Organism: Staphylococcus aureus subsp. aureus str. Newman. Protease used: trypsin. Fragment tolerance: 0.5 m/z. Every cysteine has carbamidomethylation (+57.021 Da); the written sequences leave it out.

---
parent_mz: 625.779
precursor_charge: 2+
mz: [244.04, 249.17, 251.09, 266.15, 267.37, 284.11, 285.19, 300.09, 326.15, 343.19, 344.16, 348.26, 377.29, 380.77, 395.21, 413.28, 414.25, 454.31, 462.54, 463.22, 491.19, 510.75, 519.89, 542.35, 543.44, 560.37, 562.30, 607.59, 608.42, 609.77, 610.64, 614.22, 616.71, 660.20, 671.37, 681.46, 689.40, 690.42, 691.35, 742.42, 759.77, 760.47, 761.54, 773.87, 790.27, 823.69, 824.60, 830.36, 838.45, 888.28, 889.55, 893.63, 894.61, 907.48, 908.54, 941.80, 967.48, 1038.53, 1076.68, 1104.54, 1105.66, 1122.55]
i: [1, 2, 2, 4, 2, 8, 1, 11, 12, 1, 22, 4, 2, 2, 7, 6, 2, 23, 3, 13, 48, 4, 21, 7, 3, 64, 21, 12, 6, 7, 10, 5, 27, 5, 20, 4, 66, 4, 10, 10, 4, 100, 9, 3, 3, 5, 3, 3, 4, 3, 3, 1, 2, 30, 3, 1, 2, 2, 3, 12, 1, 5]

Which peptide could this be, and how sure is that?
(-17.03)-QTMFAEFEHK, probability 0.99

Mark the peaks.
266.15 y2-18, 284.11 y2, 326.15 b3-18, 344.16 b3, 395.21 y3-18, 413.28 y3, 454.31 y7^2, 463.22 a4, 491.19 b4, 519.89 y8^2, 542.35 y4-18, 543.44 y4-18 isotope, 560.37 y4, 562.30 b5, 616.71 p-18^2, 671.37 y5-18, 689.40 y5, 690.42 y5 isotope, 691.35 b6, 742.42 y6-18, 760.47 y6, 761.54 y6 isotope, 838.45 b7, 889.55 y7-18, 907.48 y7, 908.54 y7 isotope, 967.48 b8, 1104.54 b9, 1105.66 b9 isotope, 1122.55 y9-17

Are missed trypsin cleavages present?
No, none.

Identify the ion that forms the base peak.
You are looking at y6 at m/z 760.47, which corresponds to the last 6 residues (AEFEHK), charge 1+.